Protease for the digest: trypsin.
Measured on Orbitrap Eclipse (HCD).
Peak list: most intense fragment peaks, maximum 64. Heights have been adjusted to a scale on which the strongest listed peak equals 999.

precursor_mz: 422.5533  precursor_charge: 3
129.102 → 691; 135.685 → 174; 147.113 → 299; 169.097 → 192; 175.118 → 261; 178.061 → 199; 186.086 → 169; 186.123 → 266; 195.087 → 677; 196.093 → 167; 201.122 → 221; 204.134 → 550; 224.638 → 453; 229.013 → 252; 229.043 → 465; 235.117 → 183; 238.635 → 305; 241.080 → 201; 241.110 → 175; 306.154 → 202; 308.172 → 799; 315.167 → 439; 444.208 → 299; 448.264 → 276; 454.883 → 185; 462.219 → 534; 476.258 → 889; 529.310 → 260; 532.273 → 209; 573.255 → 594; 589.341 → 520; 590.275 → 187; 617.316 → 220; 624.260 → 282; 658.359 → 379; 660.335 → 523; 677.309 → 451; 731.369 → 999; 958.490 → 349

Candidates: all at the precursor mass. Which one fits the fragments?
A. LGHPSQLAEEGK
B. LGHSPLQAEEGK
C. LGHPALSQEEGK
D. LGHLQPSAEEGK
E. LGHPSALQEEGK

LGHPALSQEEGK, option C.

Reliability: secure, 99%
Ions assigned: b5+ (476.258); b3+ (308.172); y1-H2O+ (129.102); internal-GH (195.087); y5-NH3+ (573.255); y2+ (204.134); y4+ (462.219); b6+ (589.341); y6+ (677.309); y3-H2O+ (315.167); b7-H2O+ (658.359); y9+ (958.490); b5++ (238.635); y1+ (147.113); y4-H2O+ (444.208); a5+ (448.264); y2-H2O+ (186.123); internal-LS (201.122); internal-HPA (306.154); internal-PA (169.097); y5+ (590.275); internal-HP (235.117); internal-GH iso1 (196.093)